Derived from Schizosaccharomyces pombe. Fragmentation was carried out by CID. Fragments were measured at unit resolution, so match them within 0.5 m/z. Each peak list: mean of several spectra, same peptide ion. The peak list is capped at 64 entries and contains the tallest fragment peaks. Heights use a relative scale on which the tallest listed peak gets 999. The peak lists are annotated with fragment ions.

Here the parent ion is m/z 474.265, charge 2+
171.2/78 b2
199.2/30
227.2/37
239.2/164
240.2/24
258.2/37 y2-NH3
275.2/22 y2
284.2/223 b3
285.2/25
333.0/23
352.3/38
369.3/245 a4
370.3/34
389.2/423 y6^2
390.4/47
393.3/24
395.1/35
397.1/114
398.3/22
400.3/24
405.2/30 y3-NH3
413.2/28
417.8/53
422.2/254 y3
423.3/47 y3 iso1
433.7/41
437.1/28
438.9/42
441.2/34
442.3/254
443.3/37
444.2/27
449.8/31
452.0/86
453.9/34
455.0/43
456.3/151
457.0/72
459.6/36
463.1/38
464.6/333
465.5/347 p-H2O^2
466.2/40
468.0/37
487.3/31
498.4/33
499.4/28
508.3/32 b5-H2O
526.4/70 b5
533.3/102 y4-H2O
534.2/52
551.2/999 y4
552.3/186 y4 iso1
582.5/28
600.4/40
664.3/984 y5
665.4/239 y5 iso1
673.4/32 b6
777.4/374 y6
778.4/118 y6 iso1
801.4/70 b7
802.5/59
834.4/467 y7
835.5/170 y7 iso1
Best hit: IGLLEM(ox)QK, probability 0.99
Modified residues: oxidation on M6; Molecular formula: C41H74N10O13S; Matched intensity: 70%; Backbone bonds with an ion: 7 of 7; Protein match: Glycerol-3-phosphate dehydrogenase [NAD(+)] 2 (gpd2, Q09845)